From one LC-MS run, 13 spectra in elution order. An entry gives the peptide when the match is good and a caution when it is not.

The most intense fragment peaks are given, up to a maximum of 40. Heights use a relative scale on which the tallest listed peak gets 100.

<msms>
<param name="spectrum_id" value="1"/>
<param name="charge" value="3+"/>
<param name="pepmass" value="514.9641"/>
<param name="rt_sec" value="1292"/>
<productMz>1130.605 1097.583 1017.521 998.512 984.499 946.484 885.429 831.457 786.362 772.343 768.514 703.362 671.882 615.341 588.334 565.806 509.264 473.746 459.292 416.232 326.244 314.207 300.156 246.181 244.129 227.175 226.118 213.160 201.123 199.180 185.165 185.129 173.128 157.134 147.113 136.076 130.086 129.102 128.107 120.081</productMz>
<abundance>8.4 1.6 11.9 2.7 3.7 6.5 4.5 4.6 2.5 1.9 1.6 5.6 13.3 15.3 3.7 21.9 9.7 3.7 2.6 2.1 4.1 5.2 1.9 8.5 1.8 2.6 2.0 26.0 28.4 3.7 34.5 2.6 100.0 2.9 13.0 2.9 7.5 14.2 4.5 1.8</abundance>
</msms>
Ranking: {"SLIVIAAKD(me)ENVEK": "15%", "SLIVIAAKDE(me)NVEK": "10%", "SLIVIAAKDENVE(me)K": "10%", "none of these": "65%"}
Positional isomers that this scan does not fully resolve.
Marked peaks (best match):
129.102,y1-H2O
130.086,y1-NH3
147.113,y1
157.134,internal IA-CO
173.128,a2
185.129,internal IA
185.165,internal IV-CO
199.180,internal LI-CO
201.123,b2
213.160,internal IV
227.175,internal LI
314.207,b3
326.244,internal LIV
473.746,y8^2+
509.264,y9^2+
565.806,y10^2+
615.341,y11^2+
671.882,y12^2+
946.484,y8
1017.521,y9
1130.605,y10

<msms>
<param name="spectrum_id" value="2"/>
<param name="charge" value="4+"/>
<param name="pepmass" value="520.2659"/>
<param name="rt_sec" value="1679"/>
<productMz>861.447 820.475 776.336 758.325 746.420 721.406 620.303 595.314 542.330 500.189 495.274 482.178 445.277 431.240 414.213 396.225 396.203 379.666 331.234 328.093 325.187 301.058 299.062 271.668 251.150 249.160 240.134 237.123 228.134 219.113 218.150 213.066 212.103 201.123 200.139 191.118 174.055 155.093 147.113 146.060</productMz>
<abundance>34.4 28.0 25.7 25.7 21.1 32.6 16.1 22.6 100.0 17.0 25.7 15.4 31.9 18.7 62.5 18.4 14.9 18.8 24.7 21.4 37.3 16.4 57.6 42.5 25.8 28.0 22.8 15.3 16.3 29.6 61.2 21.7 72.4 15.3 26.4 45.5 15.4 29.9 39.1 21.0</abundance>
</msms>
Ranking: {"YLHW(kyn)GDLAEKDGFPNIAK": "85%", "none of these": "15%"}
Marked peaks:
147.113,y1
200.139,y2-H2O
201.123,y2-NH3
212.103,internal PN
218.150,y2
228.134,internal NI
249.160,a2
251.150,internal LH
271.668,y5^2+
325.187,internal PNI
331.234,y3
379.666,b6-H2O^2+
396.203,b3-H2O
396.225,internal PNIA
414.213,b3
445.277,y4
495.274,y9^2+
500.189,internal HW(kyn)GD
542.330,y5
595.314,y11^2+
746.420,y7
758.325,b6-H2O
776.336,b6
861.447,y8

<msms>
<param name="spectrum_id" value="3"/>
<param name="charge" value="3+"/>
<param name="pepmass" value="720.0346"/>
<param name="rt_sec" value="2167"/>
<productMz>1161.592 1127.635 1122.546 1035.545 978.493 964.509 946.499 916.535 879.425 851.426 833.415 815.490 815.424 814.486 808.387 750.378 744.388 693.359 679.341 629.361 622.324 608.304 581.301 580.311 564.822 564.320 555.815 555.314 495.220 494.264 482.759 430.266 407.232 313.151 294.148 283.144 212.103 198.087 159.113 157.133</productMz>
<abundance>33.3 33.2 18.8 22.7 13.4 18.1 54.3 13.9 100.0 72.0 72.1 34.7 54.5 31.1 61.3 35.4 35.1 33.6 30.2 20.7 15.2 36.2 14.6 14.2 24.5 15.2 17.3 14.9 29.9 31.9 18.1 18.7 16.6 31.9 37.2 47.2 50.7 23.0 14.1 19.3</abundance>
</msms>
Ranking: {"IDEHIAATIAGSVADAQSLM(ox)K as its M+1 isotope": "99%"}
Marked peaks:
294.148,y2
407.232,y3
430.266,y4-CH4SO
482.759,b9^2+
494.264,y4
495.220,b4
580.311,a5
581.301,b12-H2O^2+
608.304,b5
622.324,y5
629.361,y6-CH4SO
679.341,b6
693.359,y6
744.388,y7-CH4SO
750.378,b7
808.387,y7
815.424,y8-CH4SO
833.415,b8-H2O
851.426,b8
879.425,y8
946.499,b9-H2O
964.509,b9
978.493,y9
1035.545,b10
1122.546,y11
1161.592,b12-H2O

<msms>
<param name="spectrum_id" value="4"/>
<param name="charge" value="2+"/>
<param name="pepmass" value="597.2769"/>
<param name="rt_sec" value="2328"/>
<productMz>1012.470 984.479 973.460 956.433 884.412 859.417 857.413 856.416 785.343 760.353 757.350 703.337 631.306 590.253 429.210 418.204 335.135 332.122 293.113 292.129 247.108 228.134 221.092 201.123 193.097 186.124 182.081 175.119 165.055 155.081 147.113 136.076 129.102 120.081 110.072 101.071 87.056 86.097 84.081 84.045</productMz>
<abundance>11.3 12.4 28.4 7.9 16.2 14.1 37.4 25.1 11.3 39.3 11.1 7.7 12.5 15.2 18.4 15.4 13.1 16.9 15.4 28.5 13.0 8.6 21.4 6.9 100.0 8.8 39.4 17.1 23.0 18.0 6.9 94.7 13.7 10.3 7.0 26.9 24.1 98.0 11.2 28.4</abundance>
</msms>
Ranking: {"GYNVESIVQY, carrying a sodium ion in place of a proton (+21.982 Da) at an undetermined site": "85%", "none of these": "15%"}
Marked peaks:
84.045,Q-NH3 immonium
86.097,L/I immonium
87.056,N immonium
101.071,Q immonium
136.076,Y immonium
182.081,y1
193.097,a2
201.123,internal SI
221.092,b2
228.134,internal VQ
292.129,y2-H2O
293.113,y2-NH3
335.135,b3
757.350,a7
760.353,y6
785.343,b7
856.416,a8
859.417,y7
884.412,b8
956.433,y8-NH3
973.460,y8
984.479,a9
1012.470,b9

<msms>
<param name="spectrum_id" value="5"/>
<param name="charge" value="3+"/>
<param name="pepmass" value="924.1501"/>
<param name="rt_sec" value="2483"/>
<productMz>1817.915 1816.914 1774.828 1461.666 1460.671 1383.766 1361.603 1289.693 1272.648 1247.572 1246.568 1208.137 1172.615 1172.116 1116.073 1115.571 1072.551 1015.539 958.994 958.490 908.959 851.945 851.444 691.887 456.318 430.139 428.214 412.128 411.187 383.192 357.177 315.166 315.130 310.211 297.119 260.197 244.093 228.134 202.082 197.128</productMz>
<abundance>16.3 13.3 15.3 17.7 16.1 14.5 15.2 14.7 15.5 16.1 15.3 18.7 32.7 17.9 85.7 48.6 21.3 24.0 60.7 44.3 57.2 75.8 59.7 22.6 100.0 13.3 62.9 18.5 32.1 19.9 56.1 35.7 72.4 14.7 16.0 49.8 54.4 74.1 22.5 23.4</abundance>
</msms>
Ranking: {"INEAISNIVN(deam)GFDGVREENLEPVLK": "85%", "none of these": "15%"}
Marked peaks:
197.128,internal PV
202.082,internal SN
228.134,b2
244.093,internal NE
260.197,y2
297.119,internal NEA-H2O
310.211,internal PVL
315.130,internal NEA
315.166,internal ISN
357.177,b3
411.187,b4-NH3
428.214,b4
456.318,y4
691.887,y12^2+
851.444,y15^2+
851.945,y15^2+ 13C
908.959,y16^2+
958.490,y17^2+
958.994,y17^2+ 13C
1115.571,y20^2+
1116.073,y20^2+ 13C
1172.116,y21^2+
1172.615,y21^2+ 13C
1816.914,y16
1817.915,y16 13C

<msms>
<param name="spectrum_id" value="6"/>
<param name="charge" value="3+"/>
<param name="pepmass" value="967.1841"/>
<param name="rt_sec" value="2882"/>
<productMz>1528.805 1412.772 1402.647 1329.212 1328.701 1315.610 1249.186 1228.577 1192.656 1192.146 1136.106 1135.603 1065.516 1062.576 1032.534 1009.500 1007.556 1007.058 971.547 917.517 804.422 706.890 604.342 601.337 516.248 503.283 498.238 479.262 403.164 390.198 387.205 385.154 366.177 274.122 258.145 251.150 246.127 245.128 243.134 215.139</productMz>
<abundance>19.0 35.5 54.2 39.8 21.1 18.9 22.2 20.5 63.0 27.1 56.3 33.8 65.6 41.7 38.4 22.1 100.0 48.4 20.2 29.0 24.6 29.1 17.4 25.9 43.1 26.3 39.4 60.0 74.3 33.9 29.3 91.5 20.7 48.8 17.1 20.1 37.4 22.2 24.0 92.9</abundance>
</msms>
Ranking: {"EIC(cam)LLEQPFIKDPDKTVQQLLNEK as its M+1 isotope": "90%"}
Marked peaks:
215.139,a2
243.134,b2
245.128,internal PF
246.127,internal IC(cam)-CO
258.145,y2-H2O
274.122,internal IC(cam)
385.154,b3-H2O
387.205,internal IC(cam)L
390.198,y3
403.164,b3
498.238,b4-H2O
503.283,y4
516.248,b4
601.337,internal PFIKD
706.890,y12^2+
971.547,y8
1007.058,y17^2+
1007.556,y17^2+ 13C
1062.576,y18-NH3^2+
1135.603,y19^2+
1136.106,y19^2+ 13C
1192.146,y20^2+
1192.656,y20^2+ 13C
1328.701,y22^2+
1329.212,y22^2+ 13C
1412.772,y12

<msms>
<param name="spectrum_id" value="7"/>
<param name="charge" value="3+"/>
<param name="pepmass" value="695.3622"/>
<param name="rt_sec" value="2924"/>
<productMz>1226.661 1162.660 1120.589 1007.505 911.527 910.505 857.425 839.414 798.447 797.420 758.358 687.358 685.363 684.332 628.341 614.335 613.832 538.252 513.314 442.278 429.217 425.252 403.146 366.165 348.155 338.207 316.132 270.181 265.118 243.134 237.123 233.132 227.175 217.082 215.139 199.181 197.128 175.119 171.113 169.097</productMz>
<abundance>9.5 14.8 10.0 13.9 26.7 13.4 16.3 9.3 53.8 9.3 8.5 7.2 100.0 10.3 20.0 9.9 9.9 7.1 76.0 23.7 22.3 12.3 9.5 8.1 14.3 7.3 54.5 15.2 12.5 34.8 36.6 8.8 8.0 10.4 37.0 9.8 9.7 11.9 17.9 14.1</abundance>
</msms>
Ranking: {"ELLSEADVPAM(ox)IIGDAPGLR as its M+1 isotope": "98%"}
Marked peaks:
169.097,internal PA
171.113,internal IG
175.119,y1
197.128,internal VP
199.181,internal LL-CO
215.139,a2
217.082,internal SE
227.175,internal LL
243.134,b2
316.132,internal PAM(ox)
338.207,b3-H2O
403.146,internal SEAD
425.252,y4-NH3
429.217,internal PAM(ox)I
442.278,y4
513.314,y5
613.832,y12^2+
614.335,y12^2+ 13C
628.341,y6
685.363,y7
758.358,b7
798.447,y8
839.414,b8-H2O
857.425,b8
911.527,y9
1007.505,b10-H2O
1162.660,y12-CH4SO
1226.661,y12

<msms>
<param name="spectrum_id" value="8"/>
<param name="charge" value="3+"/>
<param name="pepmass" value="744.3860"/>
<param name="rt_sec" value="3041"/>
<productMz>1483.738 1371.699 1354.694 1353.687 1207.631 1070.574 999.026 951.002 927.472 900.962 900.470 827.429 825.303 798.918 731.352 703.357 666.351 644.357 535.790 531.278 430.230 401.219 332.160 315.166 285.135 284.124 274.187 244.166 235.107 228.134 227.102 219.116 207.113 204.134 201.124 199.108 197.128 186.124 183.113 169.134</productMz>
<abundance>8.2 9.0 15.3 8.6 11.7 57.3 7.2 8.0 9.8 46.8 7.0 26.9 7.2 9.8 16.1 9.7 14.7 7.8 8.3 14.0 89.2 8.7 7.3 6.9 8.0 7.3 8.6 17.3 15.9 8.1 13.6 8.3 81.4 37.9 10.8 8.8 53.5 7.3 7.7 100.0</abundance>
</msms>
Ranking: {"SFPVFGIQ(deam)FHPESILTPEGK": "98%"}
Marked peaks:
169.134,internal PV-CO
183.113,internal SI-H2O
186.124,y2-H2O
197.128,internal PV
199.108,internal TP
201.124,internal SI
204.134,y2
207.113,a2
227.102,internal PE
235.107,b2
284.124,internal PEG
285.135,internal FH
315.166,y3-H2O
332.160,b3
401.219,internal PVFG
430.230,y4
531.278,y5
535.790,y10^2+
644.357,y6
666.351,y18^3+
798.918,y14^2+
827.429,y15^2+
900.962,y16^2+
999.026,y18^2+
1070.574,y10
1207.631,y11
1354.694,y12
1483.738,y13

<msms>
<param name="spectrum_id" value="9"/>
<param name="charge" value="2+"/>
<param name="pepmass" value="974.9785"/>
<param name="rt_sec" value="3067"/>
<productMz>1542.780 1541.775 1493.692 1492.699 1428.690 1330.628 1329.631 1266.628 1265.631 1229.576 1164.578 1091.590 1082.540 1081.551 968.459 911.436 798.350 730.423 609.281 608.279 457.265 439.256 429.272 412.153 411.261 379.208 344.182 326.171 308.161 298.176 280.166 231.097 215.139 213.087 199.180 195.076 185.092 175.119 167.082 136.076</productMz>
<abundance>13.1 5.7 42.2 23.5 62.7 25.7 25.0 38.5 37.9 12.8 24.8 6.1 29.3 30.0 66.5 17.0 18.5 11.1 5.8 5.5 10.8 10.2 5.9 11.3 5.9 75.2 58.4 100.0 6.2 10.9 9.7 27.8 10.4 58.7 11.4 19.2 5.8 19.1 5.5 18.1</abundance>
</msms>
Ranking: {"ETLIYTM(ox)LGLW(kyn)NDGFR": "90%"}
Marked peaks:
136.076,Y immonium
175.119,y1
213.087,b2-H2O
215.139,internal TL
231.097,b2
326.171,b3-H2O
344.182,b3
379.208,y3
412.153,internal YTM(ox)
429.272,a4
439.256,b4-H2O
457.265,b4
608.279,y5
798.350,y6
911.436,y7
968.459,y8
1081.551,y9
1164.578,y10-CH4SO
1265.631,y11-CH4SO
1266.628,y11-CH4SO 13C
1329.631,y11
1330.628,y11 13C
1428.690,y12-CH4SO
1492.699,y12
1493.692,y12 13C
1541.775,y13-CH4SO

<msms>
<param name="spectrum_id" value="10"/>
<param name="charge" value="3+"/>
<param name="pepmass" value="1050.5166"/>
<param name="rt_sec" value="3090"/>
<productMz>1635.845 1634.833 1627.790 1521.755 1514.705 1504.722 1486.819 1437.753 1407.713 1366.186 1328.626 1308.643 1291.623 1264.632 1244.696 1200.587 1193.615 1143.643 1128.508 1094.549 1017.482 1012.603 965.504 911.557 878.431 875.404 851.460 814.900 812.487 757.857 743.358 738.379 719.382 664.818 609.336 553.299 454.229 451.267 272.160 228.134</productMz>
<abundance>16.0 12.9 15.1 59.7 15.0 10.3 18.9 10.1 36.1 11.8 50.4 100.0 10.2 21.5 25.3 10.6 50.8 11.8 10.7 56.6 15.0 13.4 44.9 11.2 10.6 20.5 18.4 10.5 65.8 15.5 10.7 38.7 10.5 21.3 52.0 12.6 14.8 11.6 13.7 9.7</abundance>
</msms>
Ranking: {"SIAM(ox)NEGRPNLEWLNVDVENLEGTYLR as its M+1 isotope": "98%"}
Marked peaks:
228.134,internal NL
272.160,b3
451.267,y3
454.229,internal PNLE
609.336,y5
664.818,b12^2+
738.379,y6
757.857,b13^2+
851.460,y7
875.404,b8
965.504,y8
1094.549,y9
1193.615,y10
1264.632,b12-CH4SO
1291.623,y11-NH3
1308.643,y11
1328.626,b12
1407.713,y12
1504.722,y13-NH3
1514.705,b13
1521.755,y13
1627.790,b14
1634.833,y14
1635.845,y14 13C

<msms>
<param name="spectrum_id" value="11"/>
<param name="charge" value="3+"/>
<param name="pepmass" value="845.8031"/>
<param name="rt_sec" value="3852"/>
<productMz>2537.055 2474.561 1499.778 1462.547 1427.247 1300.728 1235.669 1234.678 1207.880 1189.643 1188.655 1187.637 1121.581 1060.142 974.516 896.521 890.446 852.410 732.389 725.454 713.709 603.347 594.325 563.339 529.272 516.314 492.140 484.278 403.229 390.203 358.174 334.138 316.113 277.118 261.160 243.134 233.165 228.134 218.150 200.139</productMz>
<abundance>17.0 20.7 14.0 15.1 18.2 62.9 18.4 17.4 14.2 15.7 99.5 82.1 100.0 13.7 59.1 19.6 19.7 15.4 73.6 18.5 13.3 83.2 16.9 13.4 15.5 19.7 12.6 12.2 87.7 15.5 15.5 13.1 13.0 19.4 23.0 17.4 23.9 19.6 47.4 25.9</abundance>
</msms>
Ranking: {"KLQEILGNFSGIIFELESINAAK as its M+1 isotope": "99%"}
Marked peaks:
200.139,y2-H2O
218.150,y2
228.134,internal IN
233.165,internal IF-CO
243.134,internal EI
261.160,internal IF
277.118,internal FE
390.203,internal IFE
403.229,y4
484.278,internal LQEI
516.314,y5
594.325,b11^2+
603.347,y6
725.454,b6
732.389,y7
896.521,b8
974.516,y9
1121.581,y10
1187.637,b11
1234.678,y11
1300.728,b12

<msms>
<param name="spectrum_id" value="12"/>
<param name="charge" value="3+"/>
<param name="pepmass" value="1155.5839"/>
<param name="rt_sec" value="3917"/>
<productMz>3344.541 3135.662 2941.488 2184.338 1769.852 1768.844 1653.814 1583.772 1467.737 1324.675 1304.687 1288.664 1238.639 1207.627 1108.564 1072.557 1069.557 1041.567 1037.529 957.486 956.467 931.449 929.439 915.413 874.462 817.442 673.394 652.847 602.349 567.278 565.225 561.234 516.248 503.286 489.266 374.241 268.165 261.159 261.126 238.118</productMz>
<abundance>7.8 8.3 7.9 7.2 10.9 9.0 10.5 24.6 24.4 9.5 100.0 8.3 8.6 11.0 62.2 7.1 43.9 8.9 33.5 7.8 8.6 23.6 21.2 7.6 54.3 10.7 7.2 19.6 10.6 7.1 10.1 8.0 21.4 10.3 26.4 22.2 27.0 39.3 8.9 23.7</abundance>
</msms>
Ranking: {"FLLEGLN(-nh3)GELPASIM(ox)INADYPVAYGNTLDNLK": "70%", "none of these": "30%"}
Marked peaks:
261.126,internal IM(ox)
261.159,b2
268.165,internal PVA
374.241,b3
489.266,y4
503.286,b4
516.248,internal PASIM(ox)
602.349,y5
652.847,y12^2+
673.394,b6
817.442,y7
874.462,y8
956.467,b9
1037.529,y9
1041.567,a10
1069.557,b10
1108.564,y10
1207.627,y11
1304.687,y12
1324.675,b13
1467.737,y13
1653.814,y15

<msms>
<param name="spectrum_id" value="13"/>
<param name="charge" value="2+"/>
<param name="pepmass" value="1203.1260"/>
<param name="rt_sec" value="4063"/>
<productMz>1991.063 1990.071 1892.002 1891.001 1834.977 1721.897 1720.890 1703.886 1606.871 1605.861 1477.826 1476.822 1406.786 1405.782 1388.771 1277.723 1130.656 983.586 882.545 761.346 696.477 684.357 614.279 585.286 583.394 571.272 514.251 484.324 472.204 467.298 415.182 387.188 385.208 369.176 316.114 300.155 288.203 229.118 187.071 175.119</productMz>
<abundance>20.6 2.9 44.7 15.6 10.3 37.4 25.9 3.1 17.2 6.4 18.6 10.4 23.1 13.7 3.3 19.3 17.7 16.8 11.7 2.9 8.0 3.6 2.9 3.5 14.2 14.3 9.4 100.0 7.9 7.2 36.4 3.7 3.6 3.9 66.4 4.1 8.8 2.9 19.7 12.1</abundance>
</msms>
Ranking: {"DAEVVGIDEAQFFTGELVPVIR as its M+1 isotope": "99%"}
Marked peaks:
175.119,y1
187.071,b2
229.118,internal EV
288.203,y2
300.155,internal AEV
316.114,b3
385.208,internal EVVG
387.188,a4
415.182,b4
467.298,y4-NH3
484.324,y4
514.251,b5
571.272,b6
583.394,y5
684.357,b7
696.477,y6
882.545,y8
983.586,y9
1130.656,y10
1277.723,y11
1405.782,y12
1406.786,y12 13C
1476.822,y13
1477.826,y13 13C
1605.861,y14
1606.871,y14 13C
1720.890,y15
1721.897,y15 13C
1891.001,y17
1892.002,y17 13C
1990.071,y18
1991.063,y18 13C

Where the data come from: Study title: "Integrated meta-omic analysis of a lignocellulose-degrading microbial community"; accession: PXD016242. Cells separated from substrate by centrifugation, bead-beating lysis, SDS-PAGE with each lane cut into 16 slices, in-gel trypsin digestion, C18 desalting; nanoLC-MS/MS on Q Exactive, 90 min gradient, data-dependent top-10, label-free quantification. Experimental condition: organism: SEM1b microbial consortium (Ruminiclostridium thermocellum, Coprothermobacter proteolyticus, Methanothermobacter thermautotrophicus and others); material: cells from culture; medium: spruce cellulose medium; time: 13 h. Enzyme used for proteolysis: trypsin. Fragmentation: HCD; instrument: Q Exactive.